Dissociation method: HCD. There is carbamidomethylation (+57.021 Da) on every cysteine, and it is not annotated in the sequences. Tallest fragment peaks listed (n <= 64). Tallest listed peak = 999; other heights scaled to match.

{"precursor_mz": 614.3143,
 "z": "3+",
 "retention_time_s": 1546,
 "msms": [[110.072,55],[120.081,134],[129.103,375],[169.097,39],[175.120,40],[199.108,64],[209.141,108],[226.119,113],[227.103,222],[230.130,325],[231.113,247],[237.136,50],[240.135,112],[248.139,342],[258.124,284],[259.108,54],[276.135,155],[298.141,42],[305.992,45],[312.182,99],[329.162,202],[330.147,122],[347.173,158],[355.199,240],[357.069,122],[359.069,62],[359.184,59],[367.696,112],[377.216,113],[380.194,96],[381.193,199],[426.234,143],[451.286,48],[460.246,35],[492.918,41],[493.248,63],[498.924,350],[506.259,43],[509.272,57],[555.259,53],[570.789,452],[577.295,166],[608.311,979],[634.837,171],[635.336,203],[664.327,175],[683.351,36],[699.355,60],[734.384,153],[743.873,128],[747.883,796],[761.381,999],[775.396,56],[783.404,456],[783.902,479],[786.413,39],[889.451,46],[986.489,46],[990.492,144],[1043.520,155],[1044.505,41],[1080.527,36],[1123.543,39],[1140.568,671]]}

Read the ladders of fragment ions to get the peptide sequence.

Precursor record: m/z 614.3143 | charge 3+ | neutral mass 1839.921 Da.

y ions read from the C-terminal end; the starting point is water plus a proton (19.018):
y1 175.120: +156.102 = R
y3 377.216: +202.096 = a gap that fits A + M, or T + T (order open)
y4 506.259: +129.043 = E
y5 577.295: +71.036 = A
y6 664.327: +87.032 = S
y7 761.381: +97.054 = P
y8 889.451: +128.070 = Q
y9 986.489: +97.038 = P
y10 1043.520: +57.031 = G
y11 1140.568: +97.048 = P
Intact peptide (MH+) less the final y ion: 700.36 = an unassigned stretch

In the b series, reading runs from the N-terminus and begins at a proton (1.007):
b2 276.135: +275.128 = a gap that fits F + Q, or K + M(+15.99) (order open)
b3 347.173: +71.038 = A

Joining the ladders at b 347.173 and y 1140.568: 354.19 = an unassigned stretch

Putting the steps together: <275.128>A<354.19>PGPQPSAE<202.096>R. This is not a full sequence.

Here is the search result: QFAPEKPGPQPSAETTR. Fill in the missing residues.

275.128: QF, 275.127 by calculation
354.19: PEK, 354.190 by calculation
202.096: TT, 202.095 by calculation
Peptide mass: 1839.912 Da (calculated).

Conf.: 99%
Labelled peaks:
| m/z | ion |
|---|---|
| 175.120 | y1 |
| 377.216 | y3 |
| 506.259 | y4 |
| 577.295 | y5 |
| 664.327 | y6 |
| 761.381 | y7 |
| 381.193 | y7^2 |
| 889.451 | y8 |
| 986.489 | y9 |
| 1043.520 | y10 |
| 1140.568 | y11 |
| 570.789 | y11^2 |
| 634.837 | y12^2 |
| 699.355 | y13^2 |
| 747.883 | y14^2 |
| 498.924 | y14^3 |
| 783.404 | y15^2 |
| 276.135 | b2 |
| 347.173 | b3 |
| 1123.543 | y11-NH3 |
| 258.124 | b2-H2O |
| 259.108 | b2-NH3 |
| 329.162 | b3-H2O |
| 330.147 | b3-NH3 |
| 555.259 | b5-H2O |
| 683.351 | b6-H2O |
| 248.139 | a2 |
| 608.311 | precursor-H2O^3 |
| 169.097 | int(AP) |
| 199.108 | int(PE-CO) |
| 226.119 | int(PQ) |
| 227.103 | int(PE) |
| 298.141 | int(APE) |
| 355.199 | int(PEK) |
| 380.194 | int(PGPQ) |
| 426.234 | int(APEK) |
| 509.272 | int(PEKPG) |
| 120.081 | immonium F |
| 635.336 | y12^2+i |
| 783.902 | y15^2+i |